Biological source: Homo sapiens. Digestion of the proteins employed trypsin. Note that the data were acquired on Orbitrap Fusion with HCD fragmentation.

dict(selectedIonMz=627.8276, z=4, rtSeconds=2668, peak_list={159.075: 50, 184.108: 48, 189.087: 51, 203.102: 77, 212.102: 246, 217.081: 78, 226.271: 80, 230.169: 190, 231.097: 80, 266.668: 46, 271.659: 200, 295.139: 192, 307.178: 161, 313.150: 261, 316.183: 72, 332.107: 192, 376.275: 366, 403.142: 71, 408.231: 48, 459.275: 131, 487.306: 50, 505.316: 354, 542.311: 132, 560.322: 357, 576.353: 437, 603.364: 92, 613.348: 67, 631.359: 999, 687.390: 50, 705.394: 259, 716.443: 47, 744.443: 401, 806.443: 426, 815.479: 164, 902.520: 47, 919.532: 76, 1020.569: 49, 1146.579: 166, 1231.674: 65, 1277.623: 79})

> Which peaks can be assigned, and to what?
376.275: y1 +K[TMT6plex] | 505.316: y2 +E | 576.353: y3 +A | 705.394: y4 +E | 806.443: y5 +T | 919.532: y6 +L | 1020.569: y7 +T | 1231.674: y9 +PN | 459.275: b2 +[TMT6plex]-TQ | 560.322: b3 +T | 631.359: b4 +A | 744.443: b5 +I | 815.479: b6 +A | 902.520: b7 +S | 1146.579: b9 +ED | 1277.623: b10 +M | 487.306: y2-H2O | 687.390: y4-H2O | 542.311: b3-H2O | 613.348: b4-H2O | 603.364: a4 | 716.443: a5 | 159.075: AS internal | 184.108: PN-CO internal | 189.087: SE-CO internal | 203.102: TE-CO internal | 212.102: PN internal | 217.081: SE internal | 231.097: TE internal | 295.139: PNT-H2O internal | 313.150: PNT internal | 316.183: TLT internal | 332.107: SED internal | 403.142: ASED internal | 230.169: intact tag

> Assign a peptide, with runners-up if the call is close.
1) [TMT6plex]-TQTAIASEDMPNTLTEAEK[TMT6plex], probability 0.99

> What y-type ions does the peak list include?
y1, y2, y3, y4, y5, y6, y7 and y9.

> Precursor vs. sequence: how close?
Theoretical m/z = 627.8280, thus error = -0.7 ppm.

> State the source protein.
Spectrin beta chain, non-erythrocytic 1 (SPTBN1, Q01082), residues 1081 to 1099.

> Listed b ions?
b2, b3, b4, b5, b6, b7, b9 and b10.